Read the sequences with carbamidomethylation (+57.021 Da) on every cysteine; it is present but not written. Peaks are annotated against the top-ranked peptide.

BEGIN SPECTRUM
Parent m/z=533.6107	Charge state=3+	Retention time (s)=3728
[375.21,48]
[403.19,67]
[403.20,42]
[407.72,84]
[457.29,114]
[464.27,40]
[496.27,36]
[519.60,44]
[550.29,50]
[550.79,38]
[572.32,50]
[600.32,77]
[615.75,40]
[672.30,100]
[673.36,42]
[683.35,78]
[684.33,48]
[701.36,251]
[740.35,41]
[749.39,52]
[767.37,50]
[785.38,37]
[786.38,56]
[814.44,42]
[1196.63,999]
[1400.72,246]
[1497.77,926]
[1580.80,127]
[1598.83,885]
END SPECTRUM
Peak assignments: 457.29 = y(4), 572.32 = y(5) +D, 701.36 = y(6) +E, 814.44 = y(7) +I, 407.72 = y(7)²⁺, 464.27 = y(8)²⁺ +L, 550.29 = y(10)²⁺ +GD, 1196.63 = y(11) +P, 1400.72 = y(13) +GF, 1497.77 = y(14) +P, 749.39 = y(14)²⁺, 403.19 = b(4), 672.30 = b(7) +PGD, 785.38 = b(8) +L, 683.35 = y(6)-H2O, 684.33 = y(6)-NH3, 767.37 = b(8)-H2O, 375.21 = a(4), 496.27 = int(PGDLI)
Leading candidate: TPGFPGDLIEDGPKR
Match confidence: high
Mods: none
Molecular formula: C71H111N19O23
Theoretical neutral mass: 1597.8100 Da
Precursor error: +0.2 ppm
Intensity explained: 70%
Bond coverage: 9 of 14
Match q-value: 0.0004
Protein match: Virion protein (A0A6M4B7P5)
Residues whose order the peaks leave open: G3-F4, G6-D7, G12-R15

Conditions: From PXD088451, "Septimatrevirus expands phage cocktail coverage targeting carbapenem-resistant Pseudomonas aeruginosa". Digestion was done with trypsin. The experiment used timsTOF HT as its mass spectrometer.